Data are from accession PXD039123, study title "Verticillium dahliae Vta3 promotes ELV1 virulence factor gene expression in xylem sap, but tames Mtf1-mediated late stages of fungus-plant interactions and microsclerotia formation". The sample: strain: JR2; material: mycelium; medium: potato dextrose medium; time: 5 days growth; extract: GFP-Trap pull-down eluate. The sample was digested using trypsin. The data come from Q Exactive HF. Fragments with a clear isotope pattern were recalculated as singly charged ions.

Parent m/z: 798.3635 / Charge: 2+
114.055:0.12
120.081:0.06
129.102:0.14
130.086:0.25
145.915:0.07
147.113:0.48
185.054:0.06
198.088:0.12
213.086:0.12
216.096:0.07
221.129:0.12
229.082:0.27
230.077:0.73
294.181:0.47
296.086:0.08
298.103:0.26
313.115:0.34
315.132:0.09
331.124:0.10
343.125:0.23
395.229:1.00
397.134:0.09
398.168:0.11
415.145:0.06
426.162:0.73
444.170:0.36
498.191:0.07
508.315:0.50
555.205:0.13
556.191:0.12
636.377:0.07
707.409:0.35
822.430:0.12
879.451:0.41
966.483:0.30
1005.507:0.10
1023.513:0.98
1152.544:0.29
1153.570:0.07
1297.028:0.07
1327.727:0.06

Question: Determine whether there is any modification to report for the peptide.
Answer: Yes, it has acetylation on the N-terminus.

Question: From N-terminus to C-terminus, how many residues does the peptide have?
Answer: 15 residues.

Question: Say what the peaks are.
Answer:
147.11  y(1)+
294.18  y(2)+
395.23  y(3)+
508.32  y(4)+
636.38  y(5)+
707.41  y(6)+
822.43  y(7)+
879.45  y(8)+
966.48  y(9)+
1023.51  y(10)+
1152.54  y(11)+
114.06  b(1)+
229.08  b(2)+
343.13  b(3)+
444.17  b(4)+
129.10  y(1)-H2O+
130.09  y(1)-NH3+
1005.51  y(10)-H2O+
426.16  b(4)-H2O+
555.21  b(5)-H2O+
556.19  b(5)-NH3+
315.13  a(3)+
198.09  internal NT-H2O
216.10  internal NT
230.08  internal DN
313.12  internal DNT-H2O
331.12  internal DNT
120.08  imm. F

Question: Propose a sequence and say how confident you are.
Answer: [+42.0106]-ADNTEGSGDAQITFK
Confidence: firm, 99%

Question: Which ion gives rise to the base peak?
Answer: The peak at m/z 395.229 is assigned to y(3)+, which represents the last 3 residues (TFK), charge 1+.